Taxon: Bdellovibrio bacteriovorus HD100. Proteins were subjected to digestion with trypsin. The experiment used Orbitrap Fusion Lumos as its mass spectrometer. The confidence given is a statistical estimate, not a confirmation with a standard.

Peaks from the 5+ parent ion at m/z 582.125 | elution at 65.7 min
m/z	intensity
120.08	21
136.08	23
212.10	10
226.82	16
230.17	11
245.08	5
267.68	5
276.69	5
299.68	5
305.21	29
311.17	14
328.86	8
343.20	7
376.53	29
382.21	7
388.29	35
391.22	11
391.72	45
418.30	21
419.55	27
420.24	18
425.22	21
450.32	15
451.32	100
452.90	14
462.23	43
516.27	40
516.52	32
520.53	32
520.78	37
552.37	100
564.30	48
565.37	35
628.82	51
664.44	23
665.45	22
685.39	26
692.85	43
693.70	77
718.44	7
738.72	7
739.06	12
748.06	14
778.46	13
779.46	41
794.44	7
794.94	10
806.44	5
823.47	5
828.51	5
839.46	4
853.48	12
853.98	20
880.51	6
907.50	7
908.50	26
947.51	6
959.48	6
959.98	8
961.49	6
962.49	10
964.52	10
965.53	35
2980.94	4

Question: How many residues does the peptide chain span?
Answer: It contains 15 residues.

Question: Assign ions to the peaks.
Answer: 451.32 (y(1) +K[TMTpro]), 552.37 (y(2) +T), 276.69 (y(2) 2+), 665.45 (y(3) +L), 828.51 (y(4) +Y), 564.30 (b(6) 2+), 376.53 (b(6) 3+), 628.82 (b(7) 2+ +E), 419.55 (b(7) 3+), 692.85 (b(8) 2+ +Q), 462.23 (b(8) 3+), 693.70 (b(11) 3+ +FK[TMTpro]D), 748.06 (b(12) 3+ +Y), 267.68 (y(2)-H2O 2+), 245.08 (int DE), 823.47 (int QFK[TMTpro]D), 120.08 (imm F), 136.08 (imm Y), 305.21 (tag ion)

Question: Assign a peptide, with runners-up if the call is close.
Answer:
- [TMTpro]-RVWEHDEQFK[TMTpro]DYLTK[TMTpro] (confidence 0.99)
Probable co-eluting peptide: [TMTpro]-IFVDEGPSM[Oxidation]K[TMTpro] [z=3] - 565.37 (b(2)), 664.44 (b(3)), 685.39 (y(3)), 779.46 (b(4)), 839.46 (y(5)), 908.50 (b(5)), 965.53 (b(6))